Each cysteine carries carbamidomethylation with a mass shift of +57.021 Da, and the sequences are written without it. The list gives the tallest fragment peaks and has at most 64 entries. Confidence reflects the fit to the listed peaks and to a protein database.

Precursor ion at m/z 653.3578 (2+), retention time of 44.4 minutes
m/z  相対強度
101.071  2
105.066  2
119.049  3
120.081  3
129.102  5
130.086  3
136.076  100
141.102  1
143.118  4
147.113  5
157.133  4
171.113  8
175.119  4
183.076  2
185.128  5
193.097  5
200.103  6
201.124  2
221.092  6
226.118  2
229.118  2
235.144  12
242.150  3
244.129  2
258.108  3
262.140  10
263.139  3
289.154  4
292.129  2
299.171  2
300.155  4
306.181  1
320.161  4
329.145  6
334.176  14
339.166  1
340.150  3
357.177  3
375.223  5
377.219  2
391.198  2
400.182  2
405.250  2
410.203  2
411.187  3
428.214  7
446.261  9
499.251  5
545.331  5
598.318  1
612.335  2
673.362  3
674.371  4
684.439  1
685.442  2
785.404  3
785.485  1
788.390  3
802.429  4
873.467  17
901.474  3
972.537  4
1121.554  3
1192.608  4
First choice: LGYVAQEVAIDK, firm
Explained intensity: 81%
Bond coverage: 10 of 11
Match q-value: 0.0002
From protein: ATPase (Synpcc7942_2148, Q31L91)
Ion assignments:
101.071 imm(Q)
129.102 y1-H2O
130.086 y1-NH3
136.076 imm(Y)
143.118 a2
147.113 y1
157.133 internal-AI-CO
171.113 b2
185.128 internal-AI
193.097 internal-GY-CO
200.103 internal-AQ
201.124 internal-EV-CO
221.092 internal-GY
229.118 internal-EV
235.144 internal-YV-CO
244.129 y2-H2O
258.108 internal-QE
262.140 y2
263.139 internal-YV
299.171 internal-VAQ
300.155 internal-EVA
306.181 a3
320.161 internal-GYV
329.145 internal-AQE
334.176 b3
339.166 internal-QEV-H2O
357.177 internal-QEV
375.223 y3
391.198 internal-GYVA
428.214 internal-VAQE
446.261 y4
545.331 y5
674.371 y6
785.404 y7-NH3
802.429 y7
873.467 y8
972.537 y9

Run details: This sample is of Synechococcus elongatus PCC 7942 = FACHB-805 origin. The sample: strain: PCC 7942; material: isolated thylakoid membranes; genotype: wild type; medium: BG11; treatment: growth light (40 µmol photons m-2 s-1); time: 14 days. The sample was digested using trypsin. The experiment used Q Exactive as its mass spectrometer.